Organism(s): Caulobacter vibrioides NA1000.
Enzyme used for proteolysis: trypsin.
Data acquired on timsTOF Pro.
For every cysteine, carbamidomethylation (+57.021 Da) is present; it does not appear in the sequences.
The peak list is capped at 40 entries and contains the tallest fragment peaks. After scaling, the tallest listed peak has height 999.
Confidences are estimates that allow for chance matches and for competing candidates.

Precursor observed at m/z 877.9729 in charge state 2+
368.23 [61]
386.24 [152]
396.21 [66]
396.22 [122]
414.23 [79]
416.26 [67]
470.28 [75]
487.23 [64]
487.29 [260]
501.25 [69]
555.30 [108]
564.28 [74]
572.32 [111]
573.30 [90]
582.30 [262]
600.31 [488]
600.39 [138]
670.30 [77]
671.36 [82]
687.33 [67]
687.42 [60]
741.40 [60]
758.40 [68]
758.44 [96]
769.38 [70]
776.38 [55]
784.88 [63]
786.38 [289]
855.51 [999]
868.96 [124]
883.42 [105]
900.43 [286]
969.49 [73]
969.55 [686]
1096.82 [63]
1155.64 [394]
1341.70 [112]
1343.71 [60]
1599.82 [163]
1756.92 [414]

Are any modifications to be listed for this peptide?
No, nothing to report.

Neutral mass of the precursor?
Taking the proton mass 1.00728 off the m/z and then multiplying by 2 gives 1753.931 Da.

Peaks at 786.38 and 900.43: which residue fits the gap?
For a gap of 114.05, the match is asparagine (N), with residue mass 114.04.

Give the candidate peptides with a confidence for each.
- GVGSLWWNPASIAGIAR: very high

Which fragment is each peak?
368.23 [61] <?>
386.24 [152] <a5>
396.21 [66] <?>
396.22 [122] <b5-H2O>
414.23 [79] <b5>
416.26 [67] <y4>
470.28 [75] <y5-NH3>
487.23 [64] <?>
487.29 [260] <y5>
501.25 [69] <?>
555.30 [108] <?>
564.28 [74] <?>
572.32 [111] <a6>
573.30 [90] <?>
582.30 [262] <b6-H2O>
600.31 [488] <b6>
600.39 [138] <y6>
670.30 [77] <?>
671.36 [82] <y12^2+>
687.33 [67] <?>
687.42 [60] <y7>
741.40 [60] <?>
758.40 [68] <a7>
758.44 [96] <y8>
769.38 [70] <?>
776.38 [55] <?>
784.88 [63] <?>
786.38 [289] <b7>
855.51 [999] <y9>
868.96 [124] <precursor-H2O^2+>
883.42 [105] <b8-NH3>
900.43 [286] <b8>
969.49 [73] <?>
969.55 [686] <y10>
1096.82 [63] <?>
1155.64 [394] <y11>
1341.70 [112] <y12>
1343.71 [60] <?>
1599.82 [163] <?>
1756.92 [414] <?>

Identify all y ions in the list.
y4, y5, y6, y7, y8, y9, y10, y11 and y12.

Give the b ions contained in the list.
b5, b6, b7 and b8.